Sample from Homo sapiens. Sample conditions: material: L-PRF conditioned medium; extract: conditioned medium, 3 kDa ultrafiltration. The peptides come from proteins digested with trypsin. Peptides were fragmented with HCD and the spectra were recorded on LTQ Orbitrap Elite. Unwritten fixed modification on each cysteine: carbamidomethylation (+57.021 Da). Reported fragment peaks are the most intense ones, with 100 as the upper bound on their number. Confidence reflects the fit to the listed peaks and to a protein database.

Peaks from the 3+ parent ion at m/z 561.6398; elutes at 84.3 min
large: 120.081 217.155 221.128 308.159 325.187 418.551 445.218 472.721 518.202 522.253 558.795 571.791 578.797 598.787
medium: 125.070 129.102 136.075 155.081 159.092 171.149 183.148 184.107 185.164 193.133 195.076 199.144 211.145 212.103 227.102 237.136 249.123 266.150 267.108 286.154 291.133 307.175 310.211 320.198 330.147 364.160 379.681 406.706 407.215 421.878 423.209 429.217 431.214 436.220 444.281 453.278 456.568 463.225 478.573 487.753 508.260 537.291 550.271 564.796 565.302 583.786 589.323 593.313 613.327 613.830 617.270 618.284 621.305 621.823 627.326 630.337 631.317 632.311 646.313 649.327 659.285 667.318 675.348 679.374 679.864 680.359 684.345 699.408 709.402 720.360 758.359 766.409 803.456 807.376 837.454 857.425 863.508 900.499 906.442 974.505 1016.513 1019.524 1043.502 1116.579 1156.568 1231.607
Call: NPLVWVHASPEHVVV
How sure: 0.99
Competing matches: none
PTMs: none; Chemical formula: C79H119N21O20; Error: +2.1 ppm; Intensity explained: 20%; Source protein: Inter-alpha-trypsin inhibitor heavy chain H4 (ITIH4, Q14624); Location: 789-803; Organism: Homo sapiens
Fragment assignments: {"y2": 217.16, "b3": 325.19, "b3-NH3": 308.16, "b2": 212.10, "a2": 184.11, "b5-NH3": 593.31, "immonium W": 159.09, "y2-H2O": 199.14, "b2-NH3": 195.08, "y6": 679.37, "y9": 974.51, "y7": 766.41, "y9 2+": 487.75, "y12 2+": 679.86, "b3-H2O": 307.18, "y11 2+": 630.34, "b12-H2O 2+": 675.35, "b6": 709.40, "y10 2+": 537.29, "y4": 453.28, "y8": 837.45, "b12 2+": 684.35}